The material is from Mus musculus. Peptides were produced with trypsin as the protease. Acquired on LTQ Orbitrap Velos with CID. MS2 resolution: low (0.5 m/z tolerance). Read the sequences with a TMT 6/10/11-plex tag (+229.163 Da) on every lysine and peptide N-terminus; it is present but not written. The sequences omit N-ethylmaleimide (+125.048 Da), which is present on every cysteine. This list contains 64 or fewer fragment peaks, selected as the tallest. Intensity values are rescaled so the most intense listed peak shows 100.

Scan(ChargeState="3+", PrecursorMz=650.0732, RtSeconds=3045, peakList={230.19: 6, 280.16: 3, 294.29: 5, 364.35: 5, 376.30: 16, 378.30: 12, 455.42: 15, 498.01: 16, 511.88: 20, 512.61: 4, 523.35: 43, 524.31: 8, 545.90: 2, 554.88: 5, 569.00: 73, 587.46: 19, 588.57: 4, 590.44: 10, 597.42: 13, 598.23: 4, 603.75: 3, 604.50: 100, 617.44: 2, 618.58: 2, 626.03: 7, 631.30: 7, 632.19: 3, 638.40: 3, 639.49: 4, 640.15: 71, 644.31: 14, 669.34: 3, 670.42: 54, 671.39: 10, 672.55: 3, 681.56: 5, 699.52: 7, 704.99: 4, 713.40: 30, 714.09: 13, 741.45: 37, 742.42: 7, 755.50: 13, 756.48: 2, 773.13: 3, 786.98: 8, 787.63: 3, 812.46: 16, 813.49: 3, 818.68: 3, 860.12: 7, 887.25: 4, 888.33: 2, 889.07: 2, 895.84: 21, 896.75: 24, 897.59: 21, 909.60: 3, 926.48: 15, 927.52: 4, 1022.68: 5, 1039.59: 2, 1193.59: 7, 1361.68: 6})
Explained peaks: 376.30 [y1+ +K], 523.35 [y2+ +F], 670.42 [y3+ +F], 741.45 [y4+ +A], 812.46 [y5+ +A], 926.48 [y6+ +N], 1039.59 [y7+ +L], 1193.59 [y9+ +PG], 597.42 [y9++], 1361.68 [y11+ +PA], 681.56 [y11++], 587.46 [b1+ +K], 294.29 [b1++], 755.50 [b3+ +PA], 378.30 [b3++], 909.60 [b5+ +PG], 1022.68 [b6+ +L], 511.88 [b6++], 569.00 [b7++ +N], 604.50 [b8++ +A], 640.15 [b9++ +A], 713.40 [b10++ +F], 786.98 [b11++ +F], 455.42 [b5++ or y6-NH3++], 644.31 [p-H2O+++], 524.31 [y2+ iso1], 588.57 [b1+ iso1], 671.39 [y3+ iso1], 742.42 [y4+ iso1], 756.48 [b3+ iso1], 813.49 [y5+ iso1], 927.52 [y6+ iso1]
Best hit: KPAPGLNAAFFK (confidence 99%)
PTMs: only the fixed ones; Elemental formula: C85[13C]12H153N18[15N]3O20; Monoisotopic mass: 1947.1914 Da; Mass error: +3.2 ppm; Share of listed intensity explained: 76%; Bond coverage: 9 of 11; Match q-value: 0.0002; From protein: ATP-binding cassette sub-family D member 2 (Abcd2, Q61285); Organism: Mus musculus